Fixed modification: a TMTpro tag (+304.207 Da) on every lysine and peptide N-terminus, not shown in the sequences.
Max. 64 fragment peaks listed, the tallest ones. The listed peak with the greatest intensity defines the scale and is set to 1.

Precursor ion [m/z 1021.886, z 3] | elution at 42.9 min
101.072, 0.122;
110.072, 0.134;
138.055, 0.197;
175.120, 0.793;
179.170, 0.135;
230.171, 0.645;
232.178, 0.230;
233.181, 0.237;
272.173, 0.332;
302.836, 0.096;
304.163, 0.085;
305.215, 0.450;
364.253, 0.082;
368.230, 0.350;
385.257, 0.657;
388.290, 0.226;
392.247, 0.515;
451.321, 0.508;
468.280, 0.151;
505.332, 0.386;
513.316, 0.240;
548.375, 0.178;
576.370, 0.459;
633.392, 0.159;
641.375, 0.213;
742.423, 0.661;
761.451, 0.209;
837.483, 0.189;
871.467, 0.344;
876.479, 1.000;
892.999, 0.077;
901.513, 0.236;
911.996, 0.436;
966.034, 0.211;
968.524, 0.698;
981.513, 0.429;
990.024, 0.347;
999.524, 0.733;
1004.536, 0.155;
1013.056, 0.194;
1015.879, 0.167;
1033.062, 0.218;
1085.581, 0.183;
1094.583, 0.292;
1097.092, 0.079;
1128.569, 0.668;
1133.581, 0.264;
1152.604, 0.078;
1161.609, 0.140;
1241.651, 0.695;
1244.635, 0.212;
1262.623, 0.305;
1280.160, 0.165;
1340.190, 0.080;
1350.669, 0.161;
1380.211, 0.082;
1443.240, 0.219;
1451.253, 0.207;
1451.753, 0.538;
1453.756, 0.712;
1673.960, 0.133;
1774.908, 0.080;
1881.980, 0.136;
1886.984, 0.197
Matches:
1) SLAGQDQEEQKLEQETQQPLR, 0.99
Mods: only the fixed ones | Elemental formula: C117[13C]14H217N33[15N]4O46 | Theoretical neutral mass: 3062.6130 Da | Cleavages seen: 19 of 20 | Organism: Mus musculus | Order taken from the database: P19-L20
Annotated peaks:
- y1+, 175.120
- y3+, 385.257
- y4+, 513.316
- y5+, 641.375
- y6+, 742.423
- y7+, 871.467
- y8+, 999.524
- y9+, 1128.569
- y10+, 1241.651
- y11+, 1673.960
- y11++, 837.483
- y12++, 901.513
- y13++, 966.034
- y15++, 1094.583
- y18++, 1244.635
- y19++, 1280.160
- b1+, 392.247
- b2+, 505.332
- b3+, 576.370
- b4+, 633.392
- b5+, 761.451
- b6+, 876.479
- b7+, 1004.536
- b8+, 1133.581
- b9+, 1262.623
- b11++, 911.996
- b13++, 1033.062
- b14++, 1097.092
- b15++, 1161.609
- b18++, 1340.190
- y3-NH3+, 368.230
- y8-H2O+, 981.513
- y12-NH3++, 892.999
- y15-H2O++, 1085.581
- b15-H2O++, 1152.604
- b19-NH3++, 1380.211
- a1+, 364.253
- a3+, 548.375
- precursor-H2O+++, 1015.879
- imm. Q, 101.072
- cleaved tag, 305.215

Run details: Material from Mus musculus was analysed. The sample: run type: fraction series; material: liver; fraction: 22. Enzymatic digestion was performed using trypsin. The instrument in this experiment was Orbitrap Exploris 480; ions were fragmented by HCD.